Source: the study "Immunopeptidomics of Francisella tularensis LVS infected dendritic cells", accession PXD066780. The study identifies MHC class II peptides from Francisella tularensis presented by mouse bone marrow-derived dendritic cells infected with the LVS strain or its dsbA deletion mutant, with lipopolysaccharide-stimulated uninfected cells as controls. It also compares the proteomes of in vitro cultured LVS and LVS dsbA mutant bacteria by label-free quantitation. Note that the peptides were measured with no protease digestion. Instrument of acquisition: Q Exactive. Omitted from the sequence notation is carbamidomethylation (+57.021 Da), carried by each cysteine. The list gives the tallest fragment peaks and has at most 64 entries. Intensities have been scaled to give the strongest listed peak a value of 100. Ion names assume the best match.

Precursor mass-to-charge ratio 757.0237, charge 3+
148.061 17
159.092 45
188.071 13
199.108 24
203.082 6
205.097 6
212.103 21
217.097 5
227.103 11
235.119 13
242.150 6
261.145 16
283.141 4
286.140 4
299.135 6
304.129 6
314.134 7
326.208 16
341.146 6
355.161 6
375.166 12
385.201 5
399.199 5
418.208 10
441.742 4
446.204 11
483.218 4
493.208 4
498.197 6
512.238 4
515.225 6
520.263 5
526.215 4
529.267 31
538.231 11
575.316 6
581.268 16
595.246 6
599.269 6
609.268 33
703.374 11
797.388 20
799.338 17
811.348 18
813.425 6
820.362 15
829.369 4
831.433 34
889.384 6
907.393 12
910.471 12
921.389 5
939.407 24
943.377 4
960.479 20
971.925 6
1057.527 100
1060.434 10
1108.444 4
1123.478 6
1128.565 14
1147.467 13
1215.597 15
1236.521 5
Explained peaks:
| m/z | ion |
|---|---|
| 148.06 | y1 |
| 261.15 | y2 |
| 575.32 | y5 |
| 703.37 | y6 |
| 831.43 | y7 |
| 960.48 | y8 |
| 1057.53 | y9 |
| 529.27 | y9^2 |
| 1128.57 | y10 |
| 1215.60 | y11 |
| 283.14 | b3 |
| 446.20 | b4 |
| 609.27 | b5 |
| 820.36 | b7 |
| 907.39 | b8 |
| 813.43 | y7-H2O |
| 520.26 | y9-H2O^2 |
| 889.38 | b8-H2O |
| 1123.48 | b10-H2O |
| 418.21 | a4 |
| 581.27 | a5 |
| 199.11 | int PE-CO |
| 212.10 | int PN |
| 227.10 | int PE |
| 299.14 | int PNS |
| 355.16 | int PEQ |
| 375.17 | int PNY |
| 483.22 | int PEQQ |
| 538.23 | int PNYY |
Potential peptides:
#1 APNYYPNSFSAPEQQRSALE, probability 0.99
Explained intensity: 60%; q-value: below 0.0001; Protein: Catalase (Cat, P24270); Residues: 401-420; Species: Mus musculus